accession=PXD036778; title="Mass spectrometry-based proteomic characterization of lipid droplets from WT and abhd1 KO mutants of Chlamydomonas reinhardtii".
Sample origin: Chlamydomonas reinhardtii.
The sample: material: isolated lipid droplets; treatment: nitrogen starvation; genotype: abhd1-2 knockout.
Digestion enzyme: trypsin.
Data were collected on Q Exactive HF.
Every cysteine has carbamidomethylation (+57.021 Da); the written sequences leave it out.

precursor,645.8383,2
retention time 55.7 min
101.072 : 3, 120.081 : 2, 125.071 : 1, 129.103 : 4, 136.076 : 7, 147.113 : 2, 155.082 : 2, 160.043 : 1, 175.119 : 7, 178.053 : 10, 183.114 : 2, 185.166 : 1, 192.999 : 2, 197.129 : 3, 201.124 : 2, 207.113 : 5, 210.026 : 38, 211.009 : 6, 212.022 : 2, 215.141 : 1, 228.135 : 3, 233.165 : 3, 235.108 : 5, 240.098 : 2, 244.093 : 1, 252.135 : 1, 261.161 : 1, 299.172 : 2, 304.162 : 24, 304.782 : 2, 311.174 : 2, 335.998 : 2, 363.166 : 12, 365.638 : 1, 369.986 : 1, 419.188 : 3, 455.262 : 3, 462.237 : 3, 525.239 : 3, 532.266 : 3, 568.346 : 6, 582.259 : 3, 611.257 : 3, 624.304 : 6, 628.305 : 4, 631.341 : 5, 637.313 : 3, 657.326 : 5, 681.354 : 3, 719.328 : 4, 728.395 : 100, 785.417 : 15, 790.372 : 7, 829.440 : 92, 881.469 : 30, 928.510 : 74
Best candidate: YAQVTPVIDER (confidence 0.99)
Modified residues: none
Elemental formula: C57H91N15O19
Theoretical neutral mass: 1289.6616 Da
Explained intensity: 65%
Bond coverage: 8 of 10
Measured neutral mass: 1289.662 Da
Annotation: 101.072 [immonium Q], 136.076 [immonium Y], 175.119 [y1], 183.114 [VT-H2O internal], 197.129 [PV internal], 201.124 [VT internal], 207.113 [a2], 228.135 [QV internal], 235.108 [b2], 299.172 [AQV internal], 304.162 [y2], 363.166 [b3], 419.188 [y3], 462.237 [b4], 631.341 [y5], 728.395 [y6], 829.440 [y7], 928.510 [y8]